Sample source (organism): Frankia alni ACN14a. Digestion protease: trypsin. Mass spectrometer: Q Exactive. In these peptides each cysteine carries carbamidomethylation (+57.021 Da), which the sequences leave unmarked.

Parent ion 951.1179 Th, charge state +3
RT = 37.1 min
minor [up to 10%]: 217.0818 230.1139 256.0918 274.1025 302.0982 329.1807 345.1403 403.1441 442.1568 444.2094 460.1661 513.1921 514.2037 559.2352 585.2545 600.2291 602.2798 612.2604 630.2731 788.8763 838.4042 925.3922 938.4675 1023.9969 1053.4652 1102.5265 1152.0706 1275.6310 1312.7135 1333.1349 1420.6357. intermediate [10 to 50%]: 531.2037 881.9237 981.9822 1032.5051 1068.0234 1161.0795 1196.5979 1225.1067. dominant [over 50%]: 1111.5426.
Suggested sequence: ADDTGAVSATSISVRPAAQQGGCTGGFGGR
Match confidence: 99%
Modifications: only the fixed ones
Molecular formula: C115H187N39O44S
Error: +0.1 ppm
Share of listed intensity explained: 95%
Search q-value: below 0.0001
Protein match: Uncharacterized protein (FRAAL6468, Q0RBT9)
Location: 282-311
Neutral mass: 2850.332 Da
Order not fixed by the main ion series: A1-D2, P16-Q19, G21-R30
Peak annotations: internal DT (217.08); internal TGA (230.11); a3 (274.10); b3 (302.10); internal TGAV (329.18); internal DTGA (345.14); b4 (403.14); b5-H2O (442.16); b5 (460.17); b6-H2O (513.19); b6 (531.20); a7 (602.28); b7-H2O (612.26); b7 (630.27); y16(2+) (788.88); y17(2+) (838.40); y18(2+) (881.92); y10 (925.39); y19(2+) (938.47); y20(2+) (981.98); y21-NH3(2+) (1024.00); y21(2+) (1032.51); y11 (1053.47); y22(2+) (1068.02); y23-H2O(2+) (1102.53); y23(2+) (1111.54); y24-H2O(2+) (1152.07); y24(2+) (1161.08); y25(2+) (1196.60); y26(2+) (1225.11); y28(2+) (1333.13); y15 (1420.64)